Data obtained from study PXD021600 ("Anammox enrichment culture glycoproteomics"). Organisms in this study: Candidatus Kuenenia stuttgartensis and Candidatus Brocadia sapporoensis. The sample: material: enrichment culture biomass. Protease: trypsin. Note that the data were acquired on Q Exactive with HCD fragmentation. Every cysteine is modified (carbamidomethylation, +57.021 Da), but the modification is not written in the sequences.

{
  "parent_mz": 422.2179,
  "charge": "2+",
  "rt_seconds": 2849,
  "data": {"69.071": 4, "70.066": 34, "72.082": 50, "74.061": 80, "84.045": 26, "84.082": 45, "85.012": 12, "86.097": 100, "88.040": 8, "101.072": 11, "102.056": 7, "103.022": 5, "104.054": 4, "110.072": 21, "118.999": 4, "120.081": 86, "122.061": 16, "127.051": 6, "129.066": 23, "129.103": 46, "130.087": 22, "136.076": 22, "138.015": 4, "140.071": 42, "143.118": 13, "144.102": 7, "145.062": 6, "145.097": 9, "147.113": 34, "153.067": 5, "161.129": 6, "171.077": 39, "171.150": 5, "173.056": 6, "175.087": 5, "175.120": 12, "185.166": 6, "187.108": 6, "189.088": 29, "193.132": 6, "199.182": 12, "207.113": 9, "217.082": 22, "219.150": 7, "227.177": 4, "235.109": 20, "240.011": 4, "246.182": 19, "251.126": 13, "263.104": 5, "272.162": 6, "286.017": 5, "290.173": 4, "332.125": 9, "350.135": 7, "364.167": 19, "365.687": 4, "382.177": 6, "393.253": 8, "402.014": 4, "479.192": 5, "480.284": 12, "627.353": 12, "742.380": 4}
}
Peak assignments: 147.113 [y1]; 246.182 [y2]; 393.253 [y3]; 480.284 [y4]; 627.353 [y5]; 742.380 [y6]; 217.082 [b2]; 129.103 [y1-H2O]; 130.087 [y1-NH3]; 74.061 [a1]; 189.088 [a2]; 332.125 [DFS-H2O internal]; 350.135 [DFS internal]; 364.167 [FSF-H2O internal]; 382.177 [FSF internal]; 72.082 [Imm-V]; 84.082 [Imm-K-NH3]; 88.040 [Imm-D]; 120.081 [Imm-F]
Best hit: TDFSFVK, near certain
Mods: none
Molecular formula: C40H58N8O12
Monoisotopic mass: 842.4174 Da
Matched intensity: 47%
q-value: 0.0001
Species: Kuenenia stuttgartiensis
Observed mass: 842.421 Da
Residues whose order the peaks leave open: none